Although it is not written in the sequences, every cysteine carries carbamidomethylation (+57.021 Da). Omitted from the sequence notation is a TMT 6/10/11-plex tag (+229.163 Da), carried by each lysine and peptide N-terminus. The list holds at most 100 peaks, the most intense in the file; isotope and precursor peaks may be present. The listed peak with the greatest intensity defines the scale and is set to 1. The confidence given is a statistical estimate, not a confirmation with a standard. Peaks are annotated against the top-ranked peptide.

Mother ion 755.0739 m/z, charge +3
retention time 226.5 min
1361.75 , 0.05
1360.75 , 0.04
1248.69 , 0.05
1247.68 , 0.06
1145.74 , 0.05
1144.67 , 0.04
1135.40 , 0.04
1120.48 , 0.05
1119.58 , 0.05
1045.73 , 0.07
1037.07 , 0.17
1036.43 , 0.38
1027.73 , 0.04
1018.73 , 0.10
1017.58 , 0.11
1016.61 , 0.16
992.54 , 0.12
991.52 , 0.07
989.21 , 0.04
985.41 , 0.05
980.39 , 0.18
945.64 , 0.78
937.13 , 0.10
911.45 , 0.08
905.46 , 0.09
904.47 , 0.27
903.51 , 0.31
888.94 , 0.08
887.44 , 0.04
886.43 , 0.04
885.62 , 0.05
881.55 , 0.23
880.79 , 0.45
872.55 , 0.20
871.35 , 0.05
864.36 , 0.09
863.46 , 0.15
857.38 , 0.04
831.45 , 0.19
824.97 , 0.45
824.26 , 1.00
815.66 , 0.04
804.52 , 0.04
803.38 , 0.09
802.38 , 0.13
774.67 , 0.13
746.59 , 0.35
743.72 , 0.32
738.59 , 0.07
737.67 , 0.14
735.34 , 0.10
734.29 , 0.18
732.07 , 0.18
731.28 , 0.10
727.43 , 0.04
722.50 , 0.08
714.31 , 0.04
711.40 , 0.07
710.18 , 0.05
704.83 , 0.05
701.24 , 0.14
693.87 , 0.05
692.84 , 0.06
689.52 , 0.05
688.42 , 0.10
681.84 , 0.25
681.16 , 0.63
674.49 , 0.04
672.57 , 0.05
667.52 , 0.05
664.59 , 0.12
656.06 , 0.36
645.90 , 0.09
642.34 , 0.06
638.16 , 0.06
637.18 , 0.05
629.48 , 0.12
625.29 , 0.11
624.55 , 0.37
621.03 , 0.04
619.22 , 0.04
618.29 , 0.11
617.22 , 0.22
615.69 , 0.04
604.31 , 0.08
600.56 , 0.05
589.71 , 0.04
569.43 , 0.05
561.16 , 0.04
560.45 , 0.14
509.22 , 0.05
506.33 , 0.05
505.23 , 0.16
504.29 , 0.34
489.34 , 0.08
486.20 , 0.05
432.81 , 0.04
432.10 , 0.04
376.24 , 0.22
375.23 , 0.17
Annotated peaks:
375.23  y3 +SIR
504.29  y4 +E
617.22  y5 +L
688.42  y6 +A
802.38  y7 +N
903.51  y8 +T
1016.61  y9 +I
1144.67  y10 +Q
701.24  y12++ +QQ
734.29  b4
863.46  b5 +E
991.52  b6 +Q
1119.58  b7 +Q
560.45  b7++
1247.68  b8 +Q
624.55  b8++
1360.75  b9 +I
681.16  b9++
731.28  b10++ +T
824.26  b12++ +NA
880.79  b13++ +L
722.50  b10-H2O++
618.29  y5 13C
689.52  y6 13C
735.34  b4 13C
803.38  y7 13C
864.36  b5 13C
1017.58  y9 13C
1248.69  b8 13C
What it could be:
1. LYDIEQQQITNALESIR, probability 0.90
Modifications: only the fixed ones
Formula: C96[13C]4H164N25[15N]O33
Precursor mass error: -2.6 ppm
Matched intensity: 41%
Backbone bonds with an ion: 11 of 16
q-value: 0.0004
Source protein: Lambda-crystallin homolog (Cryl1, Q811X6)
Location: 34-50

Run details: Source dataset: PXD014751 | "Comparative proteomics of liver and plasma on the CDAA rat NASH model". Organism: Rattus norvegicus. Recorded for this sample: strain: Han Wistar (RjHan:WI); time: 12 weeks on diet; diet: CDAA and CSAA animals mixed in one TMT plex. Protease for the digest: trypsin. These are CID spectra acquired on Orbitrap Fusion Lumos. Fragment masses are of low resolution, good to about 0.5 m/z.